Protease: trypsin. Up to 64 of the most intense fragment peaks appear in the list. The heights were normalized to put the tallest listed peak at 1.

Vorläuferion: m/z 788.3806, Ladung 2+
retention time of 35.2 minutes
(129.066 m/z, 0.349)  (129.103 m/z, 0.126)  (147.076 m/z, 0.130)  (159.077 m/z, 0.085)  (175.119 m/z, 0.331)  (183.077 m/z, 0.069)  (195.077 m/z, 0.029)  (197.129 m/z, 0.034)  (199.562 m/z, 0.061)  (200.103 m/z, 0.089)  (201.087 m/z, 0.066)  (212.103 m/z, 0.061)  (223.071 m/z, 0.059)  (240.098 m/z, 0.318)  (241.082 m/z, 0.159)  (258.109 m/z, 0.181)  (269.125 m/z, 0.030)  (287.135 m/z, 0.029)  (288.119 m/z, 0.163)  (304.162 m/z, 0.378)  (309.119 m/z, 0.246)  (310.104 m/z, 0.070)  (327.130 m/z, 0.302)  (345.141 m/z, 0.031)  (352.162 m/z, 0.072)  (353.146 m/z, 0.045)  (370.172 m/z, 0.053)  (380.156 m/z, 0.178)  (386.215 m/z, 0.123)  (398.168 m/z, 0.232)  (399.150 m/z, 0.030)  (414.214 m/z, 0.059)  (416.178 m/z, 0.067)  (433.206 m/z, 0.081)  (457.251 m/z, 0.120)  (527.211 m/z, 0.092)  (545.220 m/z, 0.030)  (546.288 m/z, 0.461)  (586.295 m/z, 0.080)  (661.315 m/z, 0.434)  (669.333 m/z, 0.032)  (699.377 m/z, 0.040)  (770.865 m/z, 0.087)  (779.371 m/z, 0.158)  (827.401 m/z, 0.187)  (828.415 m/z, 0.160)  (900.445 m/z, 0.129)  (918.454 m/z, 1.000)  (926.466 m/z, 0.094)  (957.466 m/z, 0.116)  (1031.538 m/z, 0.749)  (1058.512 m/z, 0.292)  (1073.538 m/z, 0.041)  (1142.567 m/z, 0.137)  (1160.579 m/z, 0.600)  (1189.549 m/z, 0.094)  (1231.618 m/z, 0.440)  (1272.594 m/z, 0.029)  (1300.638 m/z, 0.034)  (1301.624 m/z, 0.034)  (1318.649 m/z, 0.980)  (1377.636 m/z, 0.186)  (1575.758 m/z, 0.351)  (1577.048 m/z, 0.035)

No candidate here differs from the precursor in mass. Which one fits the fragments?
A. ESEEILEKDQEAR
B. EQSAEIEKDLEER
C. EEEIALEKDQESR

Answer: B
Per candidate, the matched b and y ions number 1 for A, 15 for B and 1 for C.

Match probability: 99%
Marked peaks:
y7 918.454
y11 1318.649
y8 1031.538
y9 1160.579
y4 546.288
y10 1231.618
y5 661.315
y2 304.162
precursor 1575.758
y1 175.119
b2-H2O 240.098
b3-H2O 327.130
b4-H2O 398.168
b2 258.109
SAE internal 288.119
b2-NH3 241.082
precursor-H2O(2+) 779.371
y9-H2O 1142.567
y7-H2O 900.445
b5-H2O 527.211
SA internal 159.077
y3 433.206
AE-H2O internal 183.077
b4 416.178
AE internal 201.087
y11-H2O 1300.638
y11-NH3 1301.624
b3 345.141
b4-NH3 399.150
b5 545.220
y2-NH3 287.135
b11 1272.594